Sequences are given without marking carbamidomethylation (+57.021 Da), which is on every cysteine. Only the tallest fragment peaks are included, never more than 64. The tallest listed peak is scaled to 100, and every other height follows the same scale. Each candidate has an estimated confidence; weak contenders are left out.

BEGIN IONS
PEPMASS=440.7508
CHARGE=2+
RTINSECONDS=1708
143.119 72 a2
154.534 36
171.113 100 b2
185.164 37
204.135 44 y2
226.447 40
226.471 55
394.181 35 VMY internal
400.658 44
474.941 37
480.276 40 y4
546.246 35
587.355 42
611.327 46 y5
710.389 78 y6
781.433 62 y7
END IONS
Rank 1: VAVMYLGK
Probability: 99%
Could also be: nothing close
Mods: none; Theoretical neutral mass: 879.4888 Da; Explained intensity: 59%; Cleavages seen: 5 of 7; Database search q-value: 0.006; Neutral mass: 879.487 Da

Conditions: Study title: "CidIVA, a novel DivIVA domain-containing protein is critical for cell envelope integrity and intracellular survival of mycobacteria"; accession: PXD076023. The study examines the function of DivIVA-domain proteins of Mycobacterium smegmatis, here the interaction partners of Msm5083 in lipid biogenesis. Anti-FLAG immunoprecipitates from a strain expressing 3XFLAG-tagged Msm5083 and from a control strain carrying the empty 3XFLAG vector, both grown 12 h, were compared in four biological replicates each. enzyme=trypsin. MS/MS on orbitrap, fragmentation by HCD.